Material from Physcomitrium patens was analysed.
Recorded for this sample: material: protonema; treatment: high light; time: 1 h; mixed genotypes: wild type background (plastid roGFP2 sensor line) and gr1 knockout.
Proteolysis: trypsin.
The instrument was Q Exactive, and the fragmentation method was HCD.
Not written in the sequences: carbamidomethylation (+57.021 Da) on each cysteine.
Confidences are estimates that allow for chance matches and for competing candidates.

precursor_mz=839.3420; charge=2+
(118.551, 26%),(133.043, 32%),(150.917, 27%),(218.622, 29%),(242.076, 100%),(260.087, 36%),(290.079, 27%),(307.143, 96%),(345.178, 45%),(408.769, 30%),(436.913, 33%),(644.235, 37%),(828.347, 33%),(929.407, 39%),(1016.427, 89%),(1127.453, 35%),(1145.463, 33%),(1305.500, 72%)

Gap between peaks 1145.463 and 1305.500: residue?
The interval measures 160.037 and matches cysteine (C) with carbamidomethylation, residue mass 160.031.

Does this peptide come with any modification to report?
No.

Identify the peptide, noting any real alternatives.
DSGLCESTDSYGVCK
Confidence in the match: 99%

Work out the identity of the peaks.
307.143 y2 | 828.347 y7 | 929.407 y8 | 1016.427 y9 | 1145.463 y10 | 1305.500 y11 | 260.087 b3 | 1127.453 y10-H2O | 242.076 b3-H2O | 644.235 b6-H2O | 290.079 int(CE) | 133.043 imm(C(cam))

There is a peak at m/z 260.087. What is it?
The peak at m/z 260.087 is b3: the first 3 residues (DSG), charge 1+.